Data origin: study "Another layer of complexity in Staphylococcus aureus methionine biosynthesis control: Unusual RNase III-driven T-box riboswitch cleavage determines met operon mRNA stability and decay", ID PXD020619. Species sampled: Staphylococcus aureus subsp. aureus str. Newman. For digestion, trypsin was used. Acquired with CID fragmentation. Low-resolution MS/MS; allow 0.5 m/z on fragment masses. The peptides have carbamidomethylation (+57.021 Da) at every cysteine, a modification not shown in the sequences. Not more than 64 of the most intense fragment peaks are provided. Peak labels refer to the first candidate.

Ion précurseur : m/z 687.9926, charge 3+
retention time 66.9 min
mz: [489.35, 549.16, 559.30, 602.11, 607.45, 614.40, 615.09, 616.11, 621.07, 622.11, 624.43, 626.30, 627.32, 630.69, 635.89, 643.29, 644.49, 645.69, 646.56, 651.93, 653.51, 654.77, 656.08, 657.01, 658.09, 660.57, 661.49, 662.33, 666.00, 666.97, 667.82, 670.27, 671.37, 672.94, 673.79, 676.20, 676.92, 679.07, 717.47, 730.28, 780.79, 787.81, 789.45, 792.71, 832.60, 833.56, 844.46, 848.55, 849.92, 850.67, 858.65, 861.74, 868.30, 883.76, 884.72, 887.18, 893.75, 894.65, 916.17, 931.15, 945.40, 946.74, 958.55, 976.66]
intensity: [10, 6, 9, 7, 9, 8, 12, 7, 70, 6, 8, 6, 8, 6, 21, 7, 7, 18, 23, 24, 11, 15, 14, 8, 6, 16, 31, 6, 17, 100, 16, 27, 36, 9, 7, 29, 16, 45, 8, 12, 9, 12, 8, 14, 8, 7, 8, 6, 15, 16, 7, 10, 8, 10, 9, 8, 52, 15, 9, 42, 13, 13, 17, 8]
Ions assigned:
y4 489.35
b9 2+ 559.30
y6 717.47
y13 2+ 792.71
y7 832.60
y14 2+ 849.92
y15 2+ 893.75
y8 945.40
Candidate: M(+15.99)ESDLM(+15.99)QHIIDLDEGKR
Chance of being right: 0.98
Not ruled out: none
Modified residues: oxidation on M1 and oxidation on M6; Formula: C84H140N24O32S2; Share of listed intensity explained: 13%; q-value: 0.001; Protein match: Phosphoribosylamine--glycine ligase (purD, P65895); Organism: Staphylococcus aureus